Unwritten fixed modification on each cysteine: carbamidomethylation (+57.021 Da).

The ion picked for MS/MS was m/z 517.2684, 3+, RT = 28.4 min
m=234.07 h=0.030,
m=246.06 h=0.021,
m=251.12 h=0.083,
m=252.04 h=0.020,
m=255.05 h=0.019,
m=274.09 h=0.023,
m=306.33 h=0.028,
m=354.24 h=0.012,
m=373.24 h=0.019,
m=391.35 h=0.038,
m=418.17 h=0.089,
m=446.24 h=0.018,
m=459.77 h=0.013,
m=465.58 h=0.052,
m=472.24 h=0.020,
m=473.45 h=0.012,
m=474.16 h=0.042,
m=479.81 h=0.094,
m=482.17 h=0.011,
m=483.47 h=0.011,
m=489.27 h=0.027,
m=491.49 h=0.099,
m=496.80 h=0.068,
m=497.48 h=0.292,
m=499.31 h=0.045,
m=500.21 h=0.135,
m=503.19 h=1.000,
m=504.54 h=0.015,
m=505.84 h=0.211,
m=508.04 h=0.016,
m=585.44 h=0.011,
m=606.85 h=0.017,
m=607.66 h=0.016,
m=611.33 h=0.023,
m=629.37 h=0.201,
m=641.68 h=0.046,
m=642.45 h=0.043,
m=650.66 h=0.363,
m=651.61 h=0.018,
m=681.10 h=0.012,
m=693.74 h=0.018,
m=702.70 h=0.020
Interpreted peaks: 474.16 (y4); 611.33 (y5 +H); 306.33 (y5^2+); 391.35 (y7^2+ +GI); 650.66 (y11^2+); 479.81 (y12^3+ +H); 251.12 (b2 +LH); 629.37 (b11-H2O^2+)
Proposed sequence: LHSMK(+43.01)EGIHAQQK
ID confidence: moderate, 80%
Could also be: something else [very low, 20%]
Precursor neutral mass: 1548.783 Da

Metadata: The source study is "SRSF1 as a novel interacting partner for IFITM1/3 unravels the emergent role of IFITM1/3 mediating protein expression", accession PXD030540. Organism: Homo sapiens. Conditions of this sample: strain: SiHa; material: cell lysate streptavidin pull-down eluate; time: 24 h after transfection; extract: streptavidin affinity purification; silac mix: SBP-IFITM1 pull-down vs SBP-empty vector pull-down. Digestion of the proteins employed trypsin. The peptide ions were fragmented by CID; the mass spectrometer was LTQ Orbitrap Elite. The fragment scans are low resolution (about ±0.5 m/z).